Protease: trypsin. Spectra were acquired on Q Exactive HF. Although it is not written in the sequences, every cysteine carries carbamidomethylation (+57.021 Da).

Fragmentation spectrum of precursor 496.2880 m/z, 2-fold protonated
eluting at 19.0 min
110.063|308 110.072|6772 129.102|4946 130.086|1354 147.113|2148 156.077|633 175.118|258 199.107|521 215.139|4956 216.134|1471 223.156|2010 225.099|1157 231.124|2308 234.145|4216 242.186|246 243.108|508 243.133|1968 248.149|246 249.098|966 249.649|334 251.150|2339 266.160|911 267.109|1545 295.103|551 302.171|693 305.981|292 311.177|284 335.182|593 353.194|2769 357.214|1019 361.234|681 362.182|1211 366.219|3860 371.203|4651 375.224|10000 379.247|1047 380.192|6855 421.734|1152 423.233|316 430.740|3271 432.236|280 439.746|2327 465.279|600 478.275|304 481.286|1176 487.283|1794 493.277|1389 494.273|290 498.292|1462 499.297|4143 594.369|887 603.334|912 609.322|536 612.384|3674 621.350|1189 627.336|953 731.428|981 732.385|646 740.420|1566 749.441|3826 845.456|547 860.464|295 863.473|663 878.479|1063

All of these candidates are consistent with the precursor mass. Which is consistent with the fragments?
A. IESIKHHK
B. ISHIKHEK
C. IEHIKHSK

Answer: C

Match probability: 0.99
What each peak is:
147.113	y1+
234.145	y2+
371.203	y3+
499.297	y4+
612.384	y5+
749.441	y6+
375.224	y6++
878.479	y7+
439.746	y7++
243.133	b2+
380.192	b3+
493.277	b4+
845.456	b7+
423.233	b7++
129.102	y1-H2O+
130.086	y1-NH3+
216.134	y2-H2O+
353.194	y3-H2O+
481.286	y4-H2O+
594.369	y5-H2O+
731.428	y6-H2O+
366.219	y6-H2O++
430.740	y7-H2O++
362.182	b3-H2O+
740.420	b6-H2O+
215.139	a2+
465.279	a4+
487.283	precursor-H2O++
223.156	HI-CO internal
225.099	HS internal
242.186	IK internal
249.098	EH-H2O internal
251.150	HI internal
266.160	KH internal
267.109	EH internal
379.247	HIK internal
110.072	imm(H)